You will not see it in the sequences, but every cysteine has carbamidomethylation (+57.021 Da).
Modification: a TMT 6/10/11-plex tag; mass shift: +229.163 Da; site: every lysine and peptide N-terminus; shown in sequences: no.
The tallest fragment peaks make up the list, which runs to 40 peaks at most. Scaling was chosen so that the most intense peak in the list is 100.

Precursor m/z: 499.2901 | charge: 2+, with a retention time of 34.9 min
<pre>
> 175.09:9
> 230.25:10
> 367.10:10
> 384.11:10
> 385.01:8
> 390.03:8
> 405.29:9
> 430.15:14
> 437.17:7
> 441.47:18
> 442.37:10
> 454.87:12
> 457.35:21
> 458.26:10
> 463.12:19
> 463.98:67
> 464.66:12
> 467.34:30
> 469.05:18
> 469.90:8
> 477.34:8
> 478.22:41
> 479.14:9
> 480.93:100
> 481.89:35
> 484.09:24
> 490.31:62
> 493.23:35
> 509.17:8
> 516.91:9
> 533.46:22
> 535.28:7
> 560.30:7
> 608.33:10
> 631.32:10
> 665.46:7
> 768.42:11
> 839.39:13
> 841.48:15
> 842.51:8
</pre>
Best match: HAAVGASR (0.85)
PTMs: only the fixed ones
Chemical formula: C39[13C]4H73N14[15N]O12
Monoisotopic mass: 996.5668 Da
Mass error: -1.1 ppm
Explained intensity: 18%
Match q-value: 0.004
Source protein: Electron transfer flavoprotein subunit alpha, mitochondrial (Etfa, P13803)
Protein's organism: Rattus norvegicus
Neutral mass: 996.566 Da
Residues the ladder does not order: A6-S7
Peak assignments:
175.09,y1 +R
390.03,y4 +GAS
560.30,y6 +AV
631.32,y7 +A
367.10,b1 +H
509.17,b3 +AA
608.33,b4 +V
665.46,b5 +G
490.31,prec-H2O 2+

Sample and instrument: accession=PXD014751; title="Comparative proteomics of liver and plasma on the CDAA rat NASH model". Origin (species): Rattus norvegicus. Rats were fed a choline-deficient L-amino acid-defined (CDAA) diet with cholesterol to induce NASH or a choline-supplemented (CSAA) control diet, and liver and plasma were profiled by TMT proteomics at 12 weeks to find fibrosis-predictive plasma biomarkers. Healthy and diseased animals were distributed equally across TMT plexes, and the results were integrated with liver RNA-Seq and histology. Conditions of this sample: strain: Han Wistar (RjHan:WI); time: 12 weeks on diet; diet: CDAA and CSAA animals mixed in one TMT plex. Protein digestion was performed with trypsin. Spectra from Orbitrap Fusion Lumos, fragmentation method CID. Fragment m/z values are accurate only to about 0.5.